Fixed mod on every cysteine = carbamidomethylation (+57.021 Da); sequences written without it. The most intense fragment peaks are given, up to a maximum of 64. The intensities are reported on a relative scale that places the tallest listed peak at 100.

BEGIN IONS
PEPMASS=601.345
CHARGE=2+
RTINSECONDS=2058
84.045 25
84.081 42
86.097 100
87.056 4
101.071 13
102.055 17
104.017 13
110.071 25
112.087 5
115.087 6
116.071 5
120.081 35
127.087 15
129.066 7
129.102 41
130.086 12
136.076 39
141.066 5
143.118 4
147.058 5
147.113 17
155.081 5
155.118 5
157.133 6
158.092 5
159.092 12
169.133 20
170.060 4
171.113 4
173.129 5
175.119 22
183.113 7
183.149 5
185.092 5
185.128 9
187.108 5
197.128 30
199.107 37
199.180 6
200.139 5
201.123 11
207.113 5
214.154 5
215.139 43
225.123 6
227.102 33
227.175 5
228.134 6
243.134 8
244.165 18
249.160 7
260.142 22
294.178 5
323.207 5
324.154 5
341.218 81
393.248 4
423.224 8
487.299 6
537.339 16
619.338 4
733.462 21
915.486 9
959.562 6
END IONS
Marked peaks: 147.113 [y1]; 244.165 [y2]; 341.218 [y3]; 537.339 [y5]; 733.462 [y7]; 959.562 [y9]; 243.134 [b2]; 129.102 [y1-H2O]; 130.086 [y1-NH3]; 323.207 [y3-H2O]; 225.123 [b2-H2O]; 102.055 [a1]; 215.139 [a2]; 294.178 [internal PVP]; 324.154 [internal PEP]; 393.248 [internal PVPV]; 423.224 [internal PEPV]; 84.045 [immonium E-H2O]; 84.081 [immonium K-NH3]; 86.097 [immonium L/I]
Potential peptides:
  ELPEPVPVPPK: very strong
Modified residues: none
Formula: C57H92N12O16
Calculated monoisotopic mass: 1200.6754 Da
Matched intensity: 49%
Bond coverage: 6 of 10
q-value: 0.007

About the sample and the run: The proteins underwent trypsin digestion. How were the ions fragmented? By HCD.